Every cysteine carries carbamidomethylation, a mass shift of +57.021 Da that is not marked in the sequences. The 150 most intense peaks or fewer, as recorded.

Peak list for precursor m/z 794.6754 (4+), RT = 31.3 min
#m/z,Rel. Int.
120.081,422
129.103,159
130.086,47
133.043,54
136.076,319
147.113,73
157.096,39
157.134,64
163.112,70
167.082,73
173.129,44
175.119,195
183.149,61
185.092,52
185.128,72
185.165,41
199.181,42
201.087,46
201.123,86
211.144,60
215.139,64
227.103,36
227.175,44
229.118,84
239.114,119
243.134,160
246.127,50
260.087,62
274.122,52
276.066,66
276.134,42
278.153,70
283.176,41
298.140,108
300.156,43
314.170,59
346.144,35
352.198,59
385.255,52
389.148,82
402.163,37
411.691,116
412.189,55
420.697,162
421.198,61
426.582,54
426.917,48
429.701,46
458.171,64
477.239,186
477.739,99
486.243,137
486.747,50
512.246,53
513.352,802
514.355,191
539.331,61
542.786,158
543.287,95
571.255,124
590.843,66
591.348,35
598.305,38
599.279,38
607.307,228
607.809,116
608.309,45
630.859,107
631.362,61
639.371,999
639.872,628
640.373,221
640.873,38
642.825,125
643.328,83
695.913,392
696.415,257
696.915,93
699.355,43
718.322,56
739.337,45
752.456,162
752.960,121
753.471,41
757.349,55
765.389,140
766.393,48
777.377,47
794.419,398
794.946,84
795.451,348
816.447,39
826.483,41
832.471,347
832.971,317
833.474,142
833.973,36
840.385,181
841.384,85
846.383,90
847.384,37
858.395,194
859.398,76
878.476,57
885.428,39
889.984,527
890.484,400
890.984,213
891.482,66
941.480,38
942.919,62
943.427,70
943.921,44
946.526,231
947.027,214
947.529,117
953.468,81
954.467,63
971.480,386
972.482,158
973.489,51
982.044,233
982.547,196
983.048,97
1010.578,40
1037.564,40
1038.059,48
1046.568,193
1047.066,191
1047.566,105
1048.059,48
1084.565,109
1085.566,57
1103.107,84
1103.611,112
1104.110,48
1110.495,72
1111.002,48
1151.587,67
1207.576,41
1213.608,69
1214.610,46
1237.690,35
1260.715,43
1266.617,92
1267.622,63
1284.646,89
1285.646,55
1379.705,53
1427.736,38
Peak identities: none made
Assignment: no reliable match
Observed mass: 3174.672 Da

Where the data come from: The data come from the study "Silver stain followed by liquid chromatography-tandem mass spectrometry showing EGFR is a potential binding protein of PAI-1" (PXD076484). The sample was sourced from Homo sapiens. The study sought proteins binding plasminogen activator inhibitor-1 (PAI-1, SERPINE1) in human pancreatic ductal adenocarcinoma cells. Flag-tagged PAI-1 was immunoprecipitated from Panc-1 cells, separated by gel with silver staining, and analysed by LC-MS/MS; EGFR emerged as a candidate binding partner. Sample conditions: strain: Panc-1; material: pancreatic ductal adenocarcinoma cells; treatment: pull-down with bait Flag-PAI-1; extract: anti-Flag immunoprecipitate. The proteins underwent trypsin digestion. The fragmentation method was HCD, and the measurements were made on Q Exactive Plus.